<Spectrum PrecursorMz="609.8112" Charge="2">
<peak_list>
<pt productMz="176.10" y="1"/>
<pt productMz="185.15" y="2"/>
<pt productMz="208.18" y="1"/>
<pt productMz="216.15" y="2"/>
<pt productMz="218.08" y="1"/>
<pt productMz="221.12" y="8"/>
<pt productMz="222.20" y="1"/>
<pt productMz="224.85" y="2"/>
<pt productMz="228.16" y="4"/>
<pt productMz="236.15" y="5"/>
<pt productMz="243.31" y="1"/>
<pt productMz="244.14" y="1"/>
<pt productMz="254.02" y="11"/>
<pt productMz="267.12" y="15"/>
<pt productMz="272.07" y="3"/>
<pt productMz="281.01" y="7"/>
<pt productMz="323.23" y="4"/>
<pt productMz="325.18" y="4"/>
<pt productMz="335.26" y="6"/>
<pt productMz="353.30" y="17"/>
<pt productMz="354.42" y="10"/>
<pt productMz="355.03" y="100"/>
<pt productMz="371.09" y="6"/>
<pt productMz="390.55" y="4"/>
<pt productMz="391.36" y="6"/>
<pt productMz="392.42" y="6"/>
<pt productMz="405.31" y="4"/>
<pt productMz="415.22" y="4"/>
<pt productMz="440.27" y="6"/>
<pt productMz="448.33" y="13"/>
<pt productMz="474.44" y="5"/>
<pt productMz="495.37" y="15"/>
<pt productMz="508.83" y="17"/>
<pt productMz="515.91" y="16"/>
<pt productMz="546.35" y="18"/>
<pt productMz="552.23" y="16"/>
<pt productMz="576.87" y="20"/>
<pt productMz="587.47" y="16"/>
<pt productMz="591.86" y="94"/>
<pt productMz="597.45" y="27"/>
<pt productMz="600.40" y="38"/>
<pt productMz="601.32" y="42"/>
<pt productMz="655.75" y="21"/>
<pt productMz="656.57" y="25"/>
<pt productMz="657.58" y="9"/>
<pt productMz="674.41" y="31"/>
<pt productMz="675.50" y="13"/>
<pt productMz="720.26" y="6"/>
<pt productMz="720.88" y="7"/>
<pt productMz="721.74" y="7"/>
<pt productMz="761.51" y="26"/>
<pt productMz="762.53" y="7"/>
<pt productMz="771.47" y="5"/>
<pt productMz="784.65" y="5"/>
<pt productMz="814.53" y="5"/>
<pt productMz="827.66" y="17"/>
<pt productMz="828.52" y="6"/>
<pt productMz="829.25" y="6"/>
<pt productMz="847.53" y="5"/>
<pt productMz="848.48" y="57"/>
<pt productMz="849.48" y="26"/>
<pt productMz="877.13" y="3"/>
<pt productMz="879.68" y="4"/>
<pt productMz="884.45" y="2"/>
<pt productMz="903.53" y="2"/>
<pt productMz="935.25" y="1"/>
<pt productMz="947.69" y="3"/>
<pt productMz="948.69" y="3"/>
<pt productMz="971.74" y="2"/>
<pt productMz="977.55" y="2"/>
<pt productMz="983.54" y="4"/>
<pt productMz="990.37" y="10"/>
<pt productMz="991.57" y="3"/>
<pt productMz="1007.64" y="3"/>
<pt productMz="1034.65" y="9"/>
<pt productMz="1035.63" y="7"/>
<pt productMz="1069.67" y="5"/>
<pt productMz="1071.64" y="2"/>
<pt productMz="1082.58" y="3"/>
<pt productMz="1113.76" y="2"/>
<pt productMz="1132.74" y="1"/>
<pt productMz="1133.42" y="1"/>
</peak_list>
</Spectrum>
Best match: SPSVSSPEPAEK(+4), probability 0.99
Mods: a SILAC label on K12; Formula: C51H79[2H]4N13O21; Measured neutral mass: 1217.608 Da
Annotation: 448.33 y4; 674.41 y6; 761.51 y7; 848.48 y8; 474.44 y9(2+); 1034.65 y10; 185.15 b2; 272.07 b3; 371.09 b4; 771.47 b8; 508.83 y10-H2O(2+); 254.02 b3-H2O; 353.30 b4-H2O; 440.27 b5-H2O; 244.14 a3; 600.40 precursor-H2O(2+); 675.50 y6 iso1; 762.53 y7 iso1; 849.48 y8 iso1; 1035.63 y10 iso1

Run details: The sample was sourced from Homo sapiens. Triple SILAC (K0R0 control, K4R6 GFP-NHP2, K8R10 GFP-GAR1) HEK293 Flp-In T-REx cells; GFP-Trap IP, pooled beads, SDS elution, SDS-PAGE, 10 gel slices, in-gel trypsin digestion; nanoLC-MS/MS on LTQ Orbitrap Elite with CID ion-trap MS/MS. Sample conditions: strain: HEK293 Flp-In T-REx; material: GFP-Trap immunoprecipitate from whole-cell extract; treatment: doxycycline induction of GFP-tagged bait; time: 3 h induction; extract: SDS-PAGE gel slices, in-gel trypsin digest; mixed silac conditions: parental control cells (light), GFP-NHP2 (medium), GFP-GAR1 (heavy). Proteins were subjected to digestion with trypsin. Spectrometer: LTQ Orbitrap Elite. MS2 resolution: low (0.5 m/z tolerance).